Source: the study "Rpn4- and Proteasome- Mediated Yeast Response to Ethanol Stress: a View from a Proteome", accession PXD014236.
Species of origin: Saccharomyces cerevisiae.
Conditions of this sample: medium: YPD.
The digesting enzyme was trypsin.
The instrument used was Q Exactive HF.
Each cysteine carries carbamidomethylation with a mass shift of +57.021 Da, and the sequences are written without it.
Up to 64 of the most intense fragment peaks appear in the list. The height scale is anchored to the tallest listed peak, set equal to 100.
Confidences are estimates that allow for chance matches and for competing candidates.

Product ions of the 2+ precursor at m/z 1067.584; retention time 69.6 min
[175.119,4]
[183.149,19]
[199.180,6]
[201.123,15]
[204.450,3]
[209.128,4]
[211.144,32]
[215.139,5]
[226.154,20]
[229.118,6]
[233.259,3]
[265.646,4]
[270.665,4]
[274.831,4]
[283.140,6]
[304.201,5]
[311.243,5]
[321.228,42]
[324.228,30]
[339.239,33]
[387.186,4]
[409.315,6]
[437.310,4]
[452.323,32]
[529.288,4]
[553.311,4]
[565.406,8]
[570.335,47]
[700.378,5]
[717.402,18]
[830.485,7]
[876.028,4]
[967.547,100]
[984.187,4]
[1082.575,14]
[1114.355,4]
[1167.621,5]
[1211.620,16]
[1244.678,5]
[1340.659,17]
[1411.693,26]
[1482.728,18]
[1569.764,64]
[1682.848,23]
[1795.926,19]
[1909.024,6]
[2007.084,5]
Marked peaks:
175.12 → y1 +R
570.34 → y5
717.40 → y6 +F
830.49 → y7 +I
967.55 → y8 +H
1082.58 → y9 +D
1211.62 → y10 +E
1340.66 → y11 +E
1411.69 → y12 +A
1482.73 → y13 +A
1569.76 → y14 +S
1682.85 → y15 +I
1795.93 → y16 +L
1909.02 → y17 +I
226.15 → b2 +KP
339.24 → b3 +I
452.32 → b4 +L
565.41 → b5 +I
1167.62 → b11
553.31 → y5-NH3
700.38 → y6-NH3
209.13 → b2-NH3
321.23 → b3-H2O
311.24 → a3
183.15 → internal PI-CO
201.12 → internal IS
211.14 → internal PI
283.14 → internal PAN
324.23 → internal PIL
437.31 → internal PILI
Best match: KPILISAAEEDHIFPANLR
Reliability: secure, 98%
Mods: none
Formula: C97H156N26O28
Calculated monoisotopic mass: 2133.1582 Da
Cleavages seen: 14 of 18
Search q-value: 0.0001
From protein: Protein AIM2 (AIM2, P39721)
Order not shown by the fragments: K1-P2, P15-L18